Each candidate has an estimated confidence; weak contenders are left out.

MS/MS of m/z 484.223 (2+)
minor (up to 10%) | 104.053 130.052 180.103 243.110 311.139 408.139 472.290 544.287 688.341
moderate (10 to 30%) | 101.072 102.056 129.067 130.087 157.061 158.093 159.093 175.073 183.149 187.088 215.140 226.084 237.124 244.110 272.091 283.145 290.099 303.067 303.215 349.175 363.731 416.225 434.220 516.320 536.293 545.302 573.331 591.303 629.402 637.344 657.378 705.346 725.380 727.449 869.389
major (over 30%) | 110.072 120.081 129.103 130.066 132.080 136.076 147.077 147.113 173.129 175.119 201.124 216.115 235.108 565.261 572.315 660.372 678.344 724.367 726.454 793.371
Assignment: SSDIMQMR
Estimated confidence: 99%
Calculated monoisotopic mass: 966.4263 Da
Intensity explained: 25%
Backbone bonds with an ion: 5 of 7
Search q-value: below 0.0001
Source protein: Protein MSS2, mitochondrial (MSS2, P40990)
Residues: 71-78
Species: Saccharomyces cerevisiae
Precursor neutral mass: 966.431 Da
Order not shown by the fragments: Q6-M7
Interpreted peaks:
immonium Q 101.072
immonium M 104.053
a2 147.077
b2-H2O 157.061
y1-NH3 158.093
b2 175.073
y1 175.119
b3-H2O 272.091
b3 290.099
y3 434.220
y4 565.261
y5 678.344
y6 793.371

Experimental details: The sample was prepared from Saccharomyces cerevisiae. Sample conditions: material: mitochondria; genotype: wild type; method: Orbitrap Exploris 480, DDA positive mode. enzyme=trypsin. Precursor fragmentation: HCD.